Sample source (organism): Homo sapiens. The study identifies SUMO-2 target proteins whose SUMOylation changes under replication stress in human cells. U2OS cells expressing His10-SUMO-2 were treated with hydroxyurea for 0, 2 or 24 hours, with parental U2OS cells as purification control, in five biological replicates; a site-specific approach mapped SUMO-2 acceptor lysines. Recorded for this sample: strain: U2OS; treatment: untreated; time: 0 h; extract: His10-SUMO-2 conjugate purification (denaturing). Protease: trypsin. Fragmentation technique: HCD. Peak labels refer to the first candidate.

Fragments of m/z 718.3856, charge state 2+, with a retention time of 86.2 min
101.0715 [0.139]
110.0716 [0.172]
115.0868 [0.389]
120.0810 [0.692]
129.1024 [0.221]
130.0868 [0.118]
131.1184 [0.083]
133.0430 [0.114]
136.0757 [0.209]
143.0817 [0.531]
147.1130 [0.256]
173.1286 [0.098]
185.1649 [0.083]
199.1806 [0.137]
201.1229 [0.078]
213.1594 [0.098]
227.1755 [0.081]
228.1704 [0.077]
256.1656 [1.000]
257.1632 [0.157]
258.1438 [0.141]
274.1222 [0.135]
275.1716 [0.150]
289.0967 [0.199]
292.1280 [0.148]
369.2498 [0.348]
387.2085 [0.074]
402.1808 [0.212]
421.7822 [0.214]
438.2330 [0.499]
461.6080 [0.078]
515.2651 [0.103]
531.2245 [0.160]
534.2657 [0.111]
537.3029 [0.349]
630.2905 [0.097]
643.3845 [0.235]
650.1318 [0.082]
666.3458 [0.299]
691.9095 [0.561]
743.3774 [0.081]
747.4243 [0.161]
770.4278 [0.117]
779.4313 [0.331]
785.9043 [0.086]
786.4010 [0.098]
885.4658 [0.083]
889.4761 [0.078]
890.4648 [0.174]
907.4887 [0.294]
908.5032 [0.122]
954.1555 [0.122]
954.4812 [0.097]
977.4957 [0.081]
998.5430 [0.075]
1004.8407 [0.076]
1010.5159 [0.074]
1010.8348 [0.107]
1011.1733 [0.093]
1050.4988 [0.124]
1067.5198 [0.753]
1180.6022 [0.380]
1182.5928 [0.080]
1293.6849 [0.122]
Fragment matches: y1+ +K 147.1130 | y2+ +Q 275.1716 | y3+ +Y 438.2330 | y4+ +V 537.3029 | y5+ +E 666.3458 | y6+ +L 779.4313 | y7+ +Q 907.4887 | y8+ +C(+57.02) 1067.5198 | y8++ 534.2657 | y9+ +L 1180.6022 | y10+ +I 1293.6849 | b1+ +(+43.01)-V 143.0817 | b2+ +I 256.1656 | b3+ +L 369.2498 | b6+ +C(+57.02)QL 770.4278 | b8+ +EV 998.5430 | y1-H2O+ 129.1024 | y1-NH3+ 130.0868 | y2-H2O+ 257.1632 | y2-NH3+ 258.1438 | y7-H2O+ 889.4761 | y7-NH3+ 890.4648 | y8-NH3+ 1050.4988 | a1+ 115.0868 | a2+ 228.1704 | IL-CO internal 199.1806 | IL internal 227.1755 | LC(+57.02) internal 274.1222 | C(+57.02)Q internal 289.0967 | YQ internal 292.1280 | ILC(+57.02) internal 387.2085 | LC(+57.02)Q internal 402.1808 | ILC(+57.02)Q internal 515.2651 | C(+57.02)QLE internal 531.2245 | Q immonium 101.0715 | C(cam) immonium 133.0430 | Y immonium 136.0757
Plausible peptides:
1) (+43.01)-VILC(+57.02)QLEVYQK - 0.99
Chemical formula: C64H106N16O19S; Precursor error: +1.8 ppm; Explained intensity: 69%; Bonds covered: 10 of 10; Organism: Homo sapiens; Precursor neutral mass: 1434.757 Da